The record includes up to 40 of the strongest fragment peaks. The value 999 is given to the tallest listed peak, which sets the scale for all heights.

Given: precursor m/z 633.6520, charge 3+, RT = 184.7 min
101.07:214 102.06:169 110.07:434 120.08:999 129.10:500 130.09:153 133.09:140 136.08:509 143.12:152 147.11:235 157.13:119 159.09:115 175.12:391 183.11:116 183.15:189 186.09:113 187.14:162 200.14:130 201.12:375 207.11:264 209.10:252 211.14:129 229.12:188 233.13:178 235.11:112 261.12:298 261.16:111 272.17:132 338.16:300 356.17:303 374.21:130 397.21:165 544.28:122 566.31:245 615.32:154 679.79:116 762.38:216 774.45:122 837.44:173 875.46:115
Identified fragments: 147.11 (y1), 397.21 (y3), 544.28 (y4), 615.32 (y5), 762.38 (y6), 875.46 (y7), 209.10 (b2), 356.17 (b3), 566.31 (b5), 129.10 (y1-H2O), 130.09 (y1-NH3), 338.16 (b3-H2O), 183.11 (internal-LS-H2O), 183.15 (internal-PL-CO), 186.09 (internal-GQ), 201.12 (internal-LS), 207.11 (internal-FS-CO), 211.14 (internal-PL), 235.11 (internal-FS), 261.16 (internal-LF), 101.07 (immonium Q), 110.07 (immonium H), 120.08 (immonium F), 136.08 (immonium Y)
Best hit: HAFPLSN(+0.98)GQALFAFSYK [probable, 85%] or HAFPLSNGQ(+0.98)ALFAFSYK [unlikely, 15%]
Chemical formula: C91H127N21O24; Backbone bonds with an ion: 9 of 16; Protein: Phosphatidylinositol-3-phosphate phosphatase MTMR1 (MTMR1, Q13613); Residues: 203-219

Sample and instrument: Biological source: Homo sapiens. Recorded for this sample: material: peripheral blood mononuclear cells; treatment: inflammatory stimulation; extract: nuclear proteins; method: Q Exactive LC-MS/MS. Proteins were digested with trypsin. Note that fragmentation was by HCD.